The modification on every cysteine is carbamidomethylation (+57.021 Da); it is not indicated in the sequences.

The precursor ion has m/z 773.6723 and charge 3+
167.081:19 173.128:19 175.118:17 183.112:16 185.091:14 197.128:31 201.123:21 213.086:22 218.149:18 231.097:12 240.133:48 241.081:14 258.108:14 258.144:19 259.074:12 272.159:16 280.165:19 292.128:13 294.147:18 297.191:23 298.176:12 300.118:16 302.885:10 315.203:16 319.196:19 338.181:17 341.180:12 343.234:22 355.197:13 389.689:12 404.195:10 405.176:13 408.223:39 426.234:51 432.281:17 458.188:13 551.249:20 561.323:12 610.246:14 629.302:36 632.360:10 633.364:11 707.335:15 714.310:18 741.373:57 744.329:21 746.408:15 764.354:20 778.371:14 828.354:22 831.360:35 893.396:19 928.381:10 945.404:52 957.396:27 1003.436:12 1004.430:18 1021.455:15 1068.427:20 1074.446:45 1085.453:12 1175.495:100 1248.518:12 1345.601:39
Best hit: (+26)-LGTQPDSASSTYQENYEQM(ox)K (90%)
PTMs: an acetaldehyde adduct on the N-terminus and oxidation on M19
Bond coverage: 10 of 19
Order not fixed by the main ion series: L1-G2, P5-T11, E17-Q18, M19-K20
Identified fragments:
167.081 19 unassigned
173.128 19 unassigned
175.118 17 unassigned
183.112 16 unassigned
185.091 14 unassigned
197.128 31 b2
201.123 21 unassigned
213.086 22 unassigned
218.149 18 unassigned
231.097 12 unassigned
240.133 48 unassigned
241.081 14 unassigned
258.108 14 unassigned
258.144 19 unassigned
259.074 12 unassigned
272.159 16 unassigned
280.165 19 b3-H2O
292.128 13 unassigned
294.147 18 y2
297.191 23 unassigned
298.176 12 b3
300.118 16 int(PDS)
302.885 10 unassigned
315.203 16 unassigned
319.196 19 unassigned
338.181 17 unassigned
341.180 12 unassigned
343.234 22 unassigned
355.197 13 unassigned
389.689 12 unassigned
404.195 10 y3-H2O
405.176 13 y3-NH3
408.223 39 b4-H2O
426.234 51 b4
432.281 17 unassigned
458.188 13 int(PDSAS)
551.249 20 y4
561.323 12 unassigned
610.246 14 unassigned
629.302 36 unassigned
632.360 10 unassigned
633.364 11 unassigned
707.335 15 b7-H2O
714.310 18 y5
741.373 57 unassigned
744.329 21 unassigned
746.408 15 unassigned
764.354 20 y6-CH4SO
778.371 14 b8-H2O
828.354 22 y6
831.360 35 unassigned
893.396 19 y7-CH4SO
928.381 10 unassigned
945.404 52 unassigned
957.396 27 y7
1003.436 12 unassigned
1004.430 18 unassigned
1021.455 15 y8-CH4SO
1068.427 20 y8-NH3
1074.446 45 unassigned
1085.453 12 y8
1175.495 100 unassigned
1248.518 12 y9
1345.601 39 unassigned

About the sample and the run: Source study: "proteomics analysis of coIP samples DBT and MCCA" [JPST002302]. Source organism: Mus musculus. Sample details: genotype: wild type; treatment: anti-MCCA antibody pull-down. Digestion was done with trypsin. Setup: Q Exactive, HCD.